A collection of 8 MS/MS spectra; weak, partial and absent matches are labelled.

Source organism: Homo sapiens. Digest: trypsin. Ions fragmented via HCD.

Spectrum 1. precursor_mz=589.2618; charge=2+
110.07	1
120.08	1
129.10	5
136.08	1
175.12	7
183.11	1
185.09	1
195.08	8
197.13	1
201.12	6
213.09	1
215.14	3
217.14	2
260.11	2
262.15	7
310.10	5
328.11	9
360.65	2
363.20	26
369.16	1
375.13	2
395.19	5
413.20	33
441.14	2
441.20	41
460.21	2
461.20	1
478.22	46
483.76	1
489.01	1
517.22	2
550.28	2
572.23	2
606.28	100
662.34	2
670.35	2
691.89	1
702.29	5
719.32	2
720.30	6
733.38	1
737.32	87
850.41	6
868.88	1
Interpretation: (-17.03)-QTDLMQDTSR - 0.99
Fragment annotation: 175.12 [y1]; 185.09 [a2]; 195.08 [b2-18]; 213.09 [b2]; 260.11 [internal MQ]; 262.15 [y2]; 310.10 [b3-18]; 328.11 [b3]; 360.65 [y6-17^2]; 363.20 [y3]; 369.16 [y6^2]; 375.13 [internal MQD]; 413.20 [a4]; 441.20 [b4]; 460.21 [y4-18]; 461.20 [y4-17]; 478.22 [y4]; 572.23 [b5]; 606.28 [y5]; 720.30 [y6-17]; 737.32 [y6]; 850.41 [y7]

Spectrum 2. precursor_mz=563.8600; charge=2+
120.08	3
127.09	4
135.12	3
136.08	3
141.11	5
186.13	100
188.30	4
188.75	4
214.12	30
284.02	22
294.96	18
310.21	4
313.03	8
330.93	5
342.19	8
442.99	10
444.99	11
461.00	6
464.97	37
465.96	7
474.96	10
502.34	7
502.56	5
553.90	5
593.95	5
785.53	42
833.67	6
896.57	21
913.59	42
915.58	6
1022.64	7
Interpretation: VNKIVKNRR - 0.60
Fragment annotation: 896.57 [y7-17]; 913.59 [y7]

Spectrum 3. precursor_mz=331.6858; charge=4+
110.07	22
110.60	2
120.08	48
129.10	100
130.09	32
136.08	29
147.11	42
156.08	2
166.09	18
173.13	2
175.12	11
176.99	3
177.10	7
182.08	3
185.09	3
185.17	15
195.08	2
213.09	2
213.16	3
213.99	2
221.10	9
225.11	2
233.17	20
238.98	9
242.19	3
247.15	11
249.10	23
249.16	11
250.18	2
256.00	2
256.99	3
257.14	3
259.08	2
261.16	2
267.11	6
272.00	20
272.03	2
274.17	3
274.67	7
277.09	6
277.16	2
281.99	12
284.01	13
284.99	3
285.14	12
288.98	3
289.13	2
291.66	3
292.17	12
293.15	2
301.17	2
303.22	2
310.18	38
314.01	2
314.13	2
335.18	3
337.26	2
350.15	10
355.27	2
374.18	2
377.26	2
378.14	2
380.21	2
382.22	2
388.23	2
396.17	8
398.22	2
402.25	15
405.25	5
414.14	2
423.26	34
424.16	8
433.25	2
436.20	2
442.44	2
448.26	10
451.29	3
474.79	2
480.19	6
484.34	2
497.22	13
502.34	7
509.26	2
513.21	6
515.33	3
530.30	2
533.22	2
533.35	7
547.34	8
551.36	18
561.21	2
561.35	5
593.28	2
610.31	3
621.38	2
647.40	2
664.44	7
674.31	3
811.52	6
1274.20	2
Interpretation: VM(+15.99)EHFIKLYK - 0.99
Fragment annotation: 110.07 [imm. H]; 120.08 [imm. F]; 129.10 [y1-18]; 130.09 [y1-17]; 136.08 [imm. Y]; 147.11 [y1]; 292.17 [y2-18]; 293.15 [y2-17]; 310.18 [y2]; 355.27 [internal IKL]; 398.22 [internal HFI]; 405.25 [y3-18]; 423.26 [y3]; 474.79 [y7^2]; 502.34 [internal FIKL]; 513.21 [b4]; 530.30 [y8-18^2]; 533.35 [y4-18]; 551.36 [y4]; 561.21 [internal M(+15.99)EHF]; 664.44 [y5]; 811.52 [y6]

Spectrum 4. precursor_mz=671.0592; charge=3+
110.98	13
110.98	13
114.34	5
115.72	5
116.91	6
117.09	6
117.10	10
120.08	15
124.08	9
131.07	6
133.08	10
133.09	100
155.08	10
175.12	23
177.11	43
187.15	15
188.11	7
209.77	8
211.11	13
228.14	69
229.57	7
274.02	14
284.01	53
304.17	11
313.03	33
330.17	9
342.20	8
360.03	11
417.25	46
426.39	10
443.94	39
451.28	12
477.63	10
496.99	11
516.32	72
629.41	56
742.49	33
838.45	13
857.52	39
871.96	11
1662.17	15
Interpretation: VQLGGLEATATIDILVIER - 0.90
Fragment annotation: 175.12 [y1]; 211.11 [b2-17]; 228.14 [b2]; 304.17 [y2]; 330.17 [internal TID]; 342.20 [internal IDI]; 417.25 [y3]; 516.32 [y4]; 629.41 [y5]; 742.49 [y6]; 857.52 [y7]

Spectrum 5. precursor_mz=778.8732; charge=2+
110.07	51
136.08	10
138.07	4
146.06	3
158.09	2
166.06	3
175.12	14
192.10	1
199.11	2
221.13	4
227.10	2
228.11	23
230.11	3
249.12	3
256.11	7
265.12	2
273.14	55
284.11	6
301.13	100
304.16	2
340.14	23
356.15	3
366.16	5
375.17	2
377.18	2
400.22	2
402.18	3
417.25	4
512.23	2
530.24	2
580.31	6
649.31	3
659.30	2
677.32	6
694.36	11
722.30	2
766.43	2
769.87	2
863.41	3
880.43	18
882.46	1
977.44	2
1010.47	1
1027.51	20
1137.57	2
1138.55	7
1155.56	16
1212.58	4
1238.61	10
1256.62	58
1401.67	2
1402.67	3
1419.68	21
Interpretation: HYTQFWNYLER - 0.99
Fragment annotation: 110.07 [imm. H]; 136.08 [imm. Y]; 158.09 [y1-17]; 175.12 [y1]; 230.11 [internal TQ]; 265.12 [internal YT]; 273.14 [a2]; 301.13 [b2]; 304.16 [y2]; 377.18 [internal TQF]; 400.22 [y3-17]; 402.18 [b3]; 417.25 [y3]; 512.23 [b4-18]; 530.24 [b4]; 580.31 [y4]; 659.30 [b5-18]; 694.36 [y5]; 769.87 [precursor-18^2]; 863.41 [y6-17]; 880.43 [y6]; 977.44 [b7]; 1010.47 [y7-17]; 1027.51 [y7]; 1137.57 [y8-18]; 1138.55 [y8-17]; 1155.56 [y8]; 1238.61 [y9-18]; 1256.62 [y9]; 1401.67 [y10-18]; 1402.67 [y10-18 M+1]; 1419.68 [y10]

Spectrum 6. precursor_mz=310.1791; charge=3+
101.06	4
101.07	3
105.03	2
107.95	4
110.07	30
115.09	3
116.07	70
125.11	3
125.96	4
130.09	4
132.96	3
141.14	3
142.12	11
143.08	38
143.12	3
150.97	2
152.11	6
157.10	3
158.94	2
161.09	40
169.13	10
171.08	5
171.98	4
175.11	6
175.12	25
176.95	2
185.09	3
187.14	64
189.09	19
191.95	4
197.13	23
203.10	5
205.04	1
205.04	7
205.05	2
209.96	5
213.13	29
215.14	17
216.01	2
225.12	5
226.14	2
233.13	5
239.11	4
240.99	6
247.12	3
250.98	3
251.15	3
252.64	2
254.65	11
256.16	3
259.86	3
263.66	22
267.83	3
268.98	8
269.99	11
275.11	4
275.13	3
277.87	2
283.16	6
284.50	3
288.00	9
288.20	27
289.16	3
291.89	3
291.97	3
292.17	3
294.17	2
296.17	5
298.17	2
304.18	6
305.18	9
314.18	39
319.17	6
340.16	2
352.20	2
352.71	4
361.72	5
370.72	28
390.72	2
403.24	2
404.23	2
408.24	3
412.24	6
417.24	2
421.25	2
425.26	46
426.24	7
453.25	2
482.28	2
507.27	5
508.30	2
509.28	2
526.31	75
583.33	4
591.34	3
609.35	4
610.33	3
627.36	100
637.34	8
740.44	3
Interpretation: STLTTHLR - 0.99
Fragment annotation: 110.07 [imm. H]; 161.09 [a2]; 171.08 [b2-18]; 175.11 [internal TT-28]; 175.12 [y1]; 185.09 [internal TT-18]; 187.14 [internal TL-28]; 189.09 [b2]; 197.13 [internal TL-18]; 203.10 [internal TT]; 213.13 [y3^2]; 215.14 [internal TL]; 239.11 [internal TH]; 251.15 [internal HL]; 254.65 [y4-18^2]; 263.66 [y4^2]; 288.20 [y2]; 304.18 [precursor-18^3]; 305.18 [y5-18^2]; 314.18 [y5^2]; 340.16 [internal TTH]; 352.20 [internal THL]; 361.72 [y6-18^2]; 370.72 [y6^2]; 408.24 [y3-17]; 412.24 [y7-18^2]; 417.24 [internal TLTT]; 421.25 [y7^2]; 425.26 [y3]; 453.25 [internal LTTH]; 508.30 [y4-18]; 509.28 [y4-17]; 526.31 [y4]; 609.35 [y5-18]; 610.33 [y5-17]; 627.36 [y5]; 740.44 [y6]

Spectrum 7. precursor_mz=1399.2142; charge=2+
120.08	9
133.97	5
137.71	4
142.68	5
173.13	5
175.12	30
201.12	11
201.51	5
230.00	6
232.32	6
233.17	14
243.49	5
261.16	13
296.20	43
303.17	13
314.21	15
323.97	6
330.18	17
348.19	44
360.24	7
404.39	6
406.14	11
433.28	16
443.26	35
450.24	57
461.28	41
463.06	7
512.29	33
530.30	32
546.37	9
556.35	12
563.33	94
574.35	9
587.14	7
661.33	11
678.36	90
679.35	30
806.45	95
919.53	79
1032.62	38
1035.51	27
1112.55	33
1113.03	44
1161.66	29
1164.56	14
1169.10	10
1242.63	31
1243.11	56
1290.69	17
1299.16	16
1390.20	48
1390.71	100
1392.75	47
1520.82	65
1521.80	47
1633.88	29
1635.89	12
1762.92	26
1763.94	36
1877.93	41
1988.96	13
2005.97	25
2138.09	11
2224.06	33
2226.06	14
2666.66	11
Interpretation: ISIFLSMQDEIETEEIIKDIFQR - 0.99
Fragment annotation: 120.08 [imm. F]; 173.13 [a2]; 175.12 [y1]; 201.12 [b2]; 233.17 [internal IF-28]; 261.16 [internal IF]; 296.20 [b3-18]; 303.17 [y2]; 314.21 [b3]; 330.18 [internal SIF-18]; 348.19 [internal SIF]; 433.28 [a4]; 443.26 [b4-18]; 450.24 [y3]; 461.28 [b4]; 556.35 [b5-18]; 563.33 [y4]; 574.35 [b5]; 661.33 [y5-17]; 678.36 [y5]; 806.45 [y6]; 919.53 [y7]; 1032.62 [y8]; 1035.51 [b9]; 1112.55 [y18^2]; 1161.66 [y9]; 1164.56 [b10]; 1169.10 [y19^2]; 1242.63 [y20^2]; 1290.69 [y10]; 1299.16 [y21^2]; 1390.20 [precursor-18^2]; 1390.71 [precursor-17^2]; 1520.82 [y12]; 1633.88 [y13]; 1762.92 [y14]; 1763.94 [y14 M+1]; 1877.93 [y15]; 1988.96 [y16-17]; 2005.97 [y16]; 2224.06 [y18]

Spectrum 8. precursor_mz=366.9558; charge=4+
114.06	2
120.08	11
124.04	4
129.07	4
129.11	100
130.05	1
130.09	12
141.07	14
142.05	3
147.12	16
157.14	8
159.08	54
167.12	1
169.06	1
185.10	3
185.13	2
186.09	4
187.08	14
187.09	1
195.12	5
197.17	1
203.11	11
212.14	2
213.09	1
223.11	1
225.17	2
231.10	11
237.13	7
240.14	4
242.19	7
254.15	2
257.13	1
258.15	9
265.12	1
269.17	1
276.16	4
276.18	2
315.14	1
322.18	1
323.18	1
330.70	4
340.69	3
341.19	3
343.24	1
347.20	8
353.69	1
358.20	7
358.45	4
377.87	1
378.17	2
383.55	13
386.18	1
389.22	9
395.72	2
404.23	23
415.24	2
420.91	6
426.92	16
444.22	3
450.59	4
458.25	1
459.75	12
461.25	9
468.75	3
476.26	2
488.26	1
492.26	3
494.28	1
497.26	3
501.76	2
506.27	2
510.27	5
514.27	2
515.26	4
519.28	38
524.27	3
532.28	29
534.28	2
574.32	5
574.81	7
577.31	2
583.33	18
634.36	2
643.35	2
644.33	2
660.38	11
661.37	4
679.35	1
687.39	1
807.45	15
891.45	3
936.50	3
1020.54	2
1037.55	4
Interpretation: DALKTEFKAN(+0.98)AKK - 0.90
Fragment annotation: 330.70 [y6^2]; 389.22 [y10^3]; 395.72 [y7-17^2]; 404.23 [y7^2]; 426.92 [y11^3]; 450.59 [y12^3]; 458.25 [b8-18^2]; 459.75 [y8-18^2]; 468.75 [y8^2]; 510.27 [y9-18^2]; 519.28 [y9^2]; 574.32 [y10-18^2]; 574.81 [y10-17^2]; 583.33 [y10^2]; 807.45 [y7]; 936.50 [y8]; 1020.54 [y9-17]; 1037.55 [y9]